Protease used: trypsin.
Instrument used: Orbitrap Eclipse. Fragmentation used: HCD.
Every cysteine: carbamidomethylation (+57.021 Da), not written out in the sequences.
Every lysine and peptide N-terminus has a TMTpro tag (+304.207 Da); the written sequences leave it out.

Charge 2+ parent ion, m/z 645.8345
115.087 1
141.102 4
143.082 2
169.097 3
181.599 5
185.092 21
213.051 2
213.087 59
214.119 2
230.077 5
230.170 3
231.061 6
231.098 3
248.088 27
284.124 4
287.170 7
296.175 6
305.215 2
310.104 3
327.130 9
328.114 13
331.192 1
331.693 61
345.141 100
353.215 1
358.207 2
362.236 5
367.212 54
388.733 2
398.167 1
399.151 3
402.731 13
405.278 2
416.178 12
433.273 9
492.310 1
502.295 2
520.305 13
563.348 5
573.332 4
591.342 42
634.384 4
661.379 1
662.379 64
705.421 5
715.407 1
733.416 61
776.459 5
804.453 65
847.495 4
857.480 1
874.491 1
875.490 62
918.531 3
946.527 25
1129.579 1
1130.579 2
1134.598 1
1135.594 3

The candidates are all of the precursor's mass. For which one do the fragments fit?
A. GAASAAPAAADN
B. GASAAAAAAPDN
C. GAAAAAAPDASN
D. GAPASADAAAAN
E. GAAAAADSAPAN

B = GASAAAAAAPDN.

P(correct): 0.99
Ions assigned: 115.087 (internal AA-CO), 141.102 (internal AP-CO), 143.082 (internal AA), 169.097 (internal AP), 185.092 (internal PD-CO), 213.087 (internal PD), 214.119 (internal AAA), 230.077 (y2-H2O), 231.061 (y2-NH3), 248.088 (y2), 284.124 (internal APD), 305.215 (tag ion), 327.130 (y3-H2O), 328.114 (y3-NH3), 345.141 (y3), 362.236 (b1), 398.167 (y4-H2O), 399.151 (y4-NH3), 405.278 (a2), 416.178 (y4), 433.273 (b2), 492.310 (a3), 502.295 (b3-H2O), 520.305 (b3), 563.348 (a4), 573.332 (b4-H2O), 591.342 (b4), 634.384 (a5), 662.379 (b5), 705.421 (a6), 715.407 (b6-H2O), 733.416 (b6), 776.459 (a7), 804.453 (b7), 847.495 (a8), 857.480 (b8-H2O), 875.490 (b8), 918.531 (a9), 946.527 (b9)